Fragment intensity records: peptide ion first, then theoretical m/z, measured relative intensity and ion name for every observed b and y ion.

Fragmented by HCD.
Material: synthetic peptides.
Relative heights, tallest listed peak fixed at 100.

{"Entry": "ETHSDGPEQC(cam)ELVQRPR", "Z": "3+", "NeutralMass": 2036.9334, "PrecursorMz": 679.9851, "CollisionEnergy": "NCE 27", "mz_array": [175.119,272.172,368.156,384.746,593.311,706.359,734.870,792.383,835.899,904.429], "intensity_array": [3,11,13,3,4,16,78,40,100,19], "ann": ["y1","y2","b3","y6^2+","y9^2+","y11^2+","y12^2+","y13^2+","y14^2+","y15^2+"]}

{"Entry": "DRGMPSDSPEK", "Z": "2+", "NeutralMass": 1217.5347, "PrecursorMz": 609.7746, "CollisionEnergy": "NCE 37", "mz_array": [147.113,272.135,276.155,279.129,322.645,329.157,373.208,380.158,423.674,460.197,460.240,472.201,536.722,552.261,557.250,575.267,644.282,662.299,759.309,846.341,890.392,943.394,947.414,1072.436], "intensity_array": [26,5,8,1,1,2,40,2,4,9,22,1,1,16,2,2,18,4,100,45,1,1,4,13], "ann": ["y1","b2","y2","b5^2+","b6^2+","b3","y3","b7^2+","b8^2+","b4","y4","b9^2+","b10^2+","y10^2+","b5","y5","b6","y6","b7","b8","y8","b9","y9","b10"]}

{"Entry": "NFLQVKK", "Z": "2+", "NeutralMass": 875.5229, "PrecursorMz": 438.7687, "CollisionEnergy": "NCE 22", "mz_array": [147.113,262.119,275.208,374.276,375.203,381.747,502.335,503.261,602.330,615.419,730.425,762.487], "intensity_array": [16,37,6,6,12,31,22,6,10,100,1,15], "ann": ["y1","b2","y2","y3","b3","y6^2+","y4","b4","b5","y5","b6","y6"]}